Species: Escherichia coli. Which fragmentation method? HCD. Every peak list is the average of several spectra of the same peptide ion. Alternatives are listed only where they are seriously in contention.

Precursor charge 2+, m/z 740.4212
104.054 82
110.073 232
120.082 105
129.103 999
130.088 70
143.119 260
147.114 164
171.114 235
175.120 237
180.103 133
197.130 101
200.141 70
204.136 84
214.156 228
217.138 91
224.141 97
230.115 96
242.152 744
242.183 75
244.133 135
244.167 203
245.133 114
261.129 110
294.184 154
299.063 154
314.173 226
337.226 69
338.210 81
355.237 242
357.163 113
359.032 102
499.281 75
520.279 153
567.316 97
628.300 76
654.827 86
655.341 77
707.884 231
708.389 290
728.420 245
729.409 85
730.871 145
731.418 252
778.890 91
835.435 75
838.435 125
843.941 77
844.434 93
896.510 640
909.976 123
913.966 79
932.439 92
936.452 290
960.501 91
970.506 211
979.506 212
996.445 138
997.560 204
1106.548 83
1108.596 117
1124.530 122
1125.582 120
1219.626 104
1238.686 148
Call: QLLQTPAPMQKPK (0.99)
Modifications: none
Theoretical neutral mass: 1478.8279 Da
Explained intensity: 45%
Cleavages seen: 8 of 12
Ions assigned:
m/z 129.103: y1-H2O
m/z 242.152: b2
m/z 896.510: y8
m/z 731.418: precursor-H2O++
m/z 728.420: y6
m/z 355.237: b3
m/z 214.156: a2
m/z 997.560: y9
m/z 244.167: y2
m/z 147.114: y1
m/z 1238.686: y11
m/z 1108.596: b10
m/z 357.163: internal PMQ
m/z 224.141: b2-H2O
m/z 567.316: b5-NH3
m/z 104.054: immonium M
m/z 338.210: b3-NH3
m/z 499.281: y9++
m/z 130.088: y1-NH3
m/z 337.226: b3-H2O